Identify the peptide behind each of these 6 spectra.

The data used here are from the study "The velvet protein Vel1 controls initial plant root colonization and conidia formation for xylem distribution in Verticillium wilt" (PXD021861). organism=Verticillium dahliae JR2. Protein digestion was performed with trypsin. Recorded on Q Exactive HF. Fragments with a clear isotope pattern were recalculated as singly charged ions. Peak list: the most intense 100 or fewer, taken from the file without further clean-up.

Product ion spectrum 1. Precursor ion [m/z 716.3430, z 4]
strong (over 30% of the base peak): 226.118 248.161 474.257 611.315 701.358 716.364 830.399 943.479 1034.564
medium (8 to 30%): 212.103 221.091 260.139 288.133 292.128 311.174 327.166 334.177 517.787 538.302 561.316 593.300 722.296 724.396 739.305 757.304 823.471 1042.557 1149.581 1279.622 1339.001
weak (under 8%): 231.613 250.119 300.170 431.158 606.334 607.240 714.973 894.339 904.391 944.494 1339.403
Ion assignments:
  248.161 y2
  474.257 y4
  611.315 y5
  724.396 y6
  823.471 y7
  1034.564 y9
  517.787 y9^2+
  1149.581 y10
  221.091 b2
  334.177 b3
  593.300 y5-H2O
  212.103 int PN
  226.118 int PQ
  260.139 int TW-CO
  288.133 int TW
  292.128 int YGA
  300.170 int LW
  311.174 int PNV
  327.166 int PQT
  431.158 int WED
  561.316 int PNVIH
Leading candidate: GYLWNYGAFPQTWEDPNVIHPETK, probable, 90%

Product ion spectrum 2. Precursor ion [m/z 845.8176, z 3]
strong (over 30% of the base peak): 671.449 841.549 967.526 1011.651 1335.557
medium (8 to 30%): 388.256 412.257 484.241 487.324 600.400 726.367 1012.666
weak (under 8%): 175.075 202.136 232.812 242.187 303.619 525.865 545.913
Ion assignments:
  388.256 y4
  487.324 y5
  600.400 y6
  671.449 y7
  841.549 y9
  1011.651 y11
  242.187 b2
  484.241 int PGDTL
Leading candidate: IKPGDTLIEPTSGNTGIGLALVGAIK, probable, 90%

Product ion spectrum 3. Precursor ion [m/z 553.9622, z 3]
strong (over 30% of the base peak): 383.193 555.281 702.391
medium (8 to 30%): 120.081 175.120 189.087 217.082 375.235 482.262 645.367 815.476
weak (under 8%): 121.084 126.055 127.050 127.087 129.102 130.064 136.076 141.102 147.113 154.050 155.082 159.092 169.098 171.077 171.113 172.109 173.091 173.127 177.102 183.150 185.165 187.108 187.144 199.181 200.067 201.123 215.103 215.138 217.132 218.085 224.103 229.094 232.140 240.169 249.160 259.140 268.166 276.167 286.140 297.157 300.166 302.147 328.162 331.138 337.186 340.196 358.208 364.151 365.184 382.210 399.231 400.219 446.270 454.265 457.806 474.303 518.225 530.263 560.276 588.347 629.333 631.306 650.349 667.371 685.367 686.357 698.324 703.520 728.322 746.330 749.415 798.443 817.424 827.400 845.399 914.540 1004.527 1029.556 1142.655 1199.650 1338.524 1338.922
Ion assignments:
  175.120 y1
  276.167 y2
  375.235 y3
  474.303 y4
  588.347 y5
  645.367 y6
  702.391 y7
  815.476 y8
  914.540 y9
  1029.556 y10
  1142.655 y11
  217.082 b2
  364.151 b3
  518.225 b5
  631.306 b6
  746.330 b7
  845.399 b8
  259.140 y2-NH3
  358.208 y3-NH3
  685.367 y7-NH3
  798.443 y8-NH3
  399.231 y8-H2O^2+
  728.322 b7-H2O
  827.400 b8-H2O
  189.087 a2
  127.087 int PG-CO
  155.082 int PG
  171.113 int GL
  173.127 int VT-CO
  187.108 int DV-CO
  201.123 int VT
  215.103 int DV
  229.094 int GGN
  268.166 int PGL
  286.140 int GLD
  302.147 int FPG
  328.162 int GGNV
  383.193 int PGLD
  482.262 int PGLDV
  120.081 F immonium
  121.084 F immonium M+1
  218.085 b2 M+1
Leading candidate: SEFPGLDVIGGNVVTR, confident, 99%

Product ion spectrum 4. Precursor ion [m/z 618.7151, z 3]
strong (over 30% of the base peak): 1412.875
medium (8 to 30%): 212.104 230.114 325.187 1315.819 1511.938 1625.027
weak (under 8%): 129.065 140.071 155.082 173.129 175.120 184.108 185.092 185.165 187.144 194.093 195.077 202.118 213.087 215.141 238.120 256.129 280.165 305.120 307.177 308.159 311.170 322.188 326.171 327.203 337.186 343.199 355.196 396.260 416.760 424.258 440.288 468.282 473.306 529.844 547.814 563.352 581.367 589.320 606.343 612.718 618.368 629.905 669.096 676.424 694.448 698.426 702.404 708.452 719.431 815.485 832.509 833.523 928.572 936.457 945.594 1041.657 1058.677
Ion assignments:
  175.120 y1
  322.188 y2
  606.343 y5
  719.431 y6
  832.509 y7
  416.760 y7^2+
  945.594 y8
  473.306 y8^2+
  1058.677 y9
  529.844 y9^2+
  629.905 y11^2+
  1315.819 y12
  1412.875 y13
  1511.938 y14
  1625.027 y15
  230.114 b2
  343.199 b3
  589.320 y5-NH3
  702.404 y6-NH3
  815.485 y7-NH3
  928.572 y8-NH3
  1041.657 y9-NH3
  698.426 y13-NH3^2+
  212.104 b2-H2O
  213.087 b2-NH3
  325.187 b3-H2O
  326.171 b3-NH3
  424.258 b4-H2O
  202.118 a2
  612.718 precursor-H2O^3+
  129.065 int AG
  155.082 int PG
  187.144 int TL-CO
  215.141 int TL
  238.120 int PGT-H2O
  256.129 int PGT
  355.196 int VPGT
  468.282 int PGTVL
  581.367 int PGTVLI
Leading candidate: QTLVPGTVLILLAGRFR, confident, 99%

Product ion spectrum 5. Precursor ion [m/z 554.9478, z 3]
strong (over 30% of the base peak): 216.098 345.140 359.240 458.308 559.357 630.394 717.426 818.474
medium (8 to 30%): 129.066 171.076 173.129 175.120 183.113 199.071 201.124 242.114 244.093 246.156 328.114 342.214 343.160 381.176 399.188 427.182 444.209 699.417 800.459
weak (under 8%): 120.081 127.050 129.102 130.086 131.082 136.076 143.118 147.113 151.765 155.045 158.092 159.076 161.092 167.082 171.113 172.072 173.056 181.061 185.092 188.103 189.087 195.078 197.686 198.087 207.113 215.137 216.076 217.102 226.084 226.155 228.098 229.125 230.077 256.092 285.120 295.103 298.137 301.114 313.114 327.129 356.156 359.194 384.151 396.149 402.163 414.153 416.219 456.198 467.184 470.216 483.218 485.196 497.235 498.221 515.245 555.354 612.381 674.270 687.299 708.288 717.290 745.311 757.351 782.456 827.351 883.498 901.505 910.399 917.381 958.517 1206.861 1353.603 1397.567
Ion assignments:
  175.120 y1
  246.156 y2
  359.240 y3
  458.308 y4
  559.357 y5
  630.394 y6
  717.426 y7
  818.474 y8
  216.098 b2
  345.140 b3
  444.209 b4
  515.245 b5
  687.299 b7
  158.092 y1-NH3
  342.214 y3-NH3
  612.381 y6-H2O
  699.417 y7-H2O
  800.459 y8-H2O
  901.505 y9-H2O
  198.087 b2-H2O
  199.071 b2-NH3
  327.129 b3-H2O
  328.114 b3-NH3
  427.182 b4-NH3
  497.235 b5-H2O
  498.221 b5-NH3
  827.351 b9-H2O
  188.103 a2
  129.066 int AG
  131.082 int GT-CO
  143.118 int VA-CO
  159.076 int GT
  161.092 int TS-CO
  171.076 int TS-H2O
  171.113 int VA
  173.056 int GD
  173.129 int TV-CO
  183.113 int TV-H2O
  189.087 int TS
  201.124 int TV
  226.084 int NE-H2O
  230.077 int GDG
  244.093 int NE
  301.114 int AGDG
  343.160 int NEV
  359.194 int SATV
  217.102 b2 M+1
Leading candidate: TNEVAGDGTTSATVLAR, confident, 99%

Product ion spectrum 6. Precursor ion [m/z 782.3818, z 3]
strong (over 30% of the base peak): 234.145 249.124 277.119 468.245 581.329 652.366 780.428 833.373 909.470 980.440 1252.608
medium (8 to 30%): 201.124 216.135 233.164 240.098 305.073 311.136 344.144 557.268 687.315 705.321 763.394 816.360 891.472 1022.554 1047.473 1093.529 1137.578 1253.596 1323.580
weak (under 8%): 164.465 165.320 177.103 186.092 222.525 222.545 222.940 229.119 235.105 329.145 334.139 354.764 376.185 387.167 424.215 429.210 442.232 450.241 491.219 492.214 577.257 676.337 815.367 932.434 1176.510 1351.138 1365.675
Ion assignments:
  234.145 y2
  468.245 y4
  581.329 y5
  652.366 y6
  780.428 y7
  909.470 y8
  1022.554 y9
  1137.578 y10
  1252.608 y11
  1365.675 y12
  277.119 b2
  334.139 b3
  577.257 b5
  705.321 b6
  833.373 b7
  980.440 b8
  1093.529 b9
  1323.580 b11
  216.135 y2-H2O
  450.241 y4-H2O
  763.394 y7-NH3
  687.315 b6-H2O
  815.367 b7-H2O
  816.360 b7-NH3
  249.124 a2
  201.124 int LD-CO
  229.119 int LD
  235.105 int YA
  311.136 int EQA-H2O
  329.145 int EQA
  344.144 int LDD
  376.185 int FLD
  429.210 int GDKQ
  442.232 int LEQA
Leading candidate: FEGDKQQFLDDLEQALYASK, confident, 99%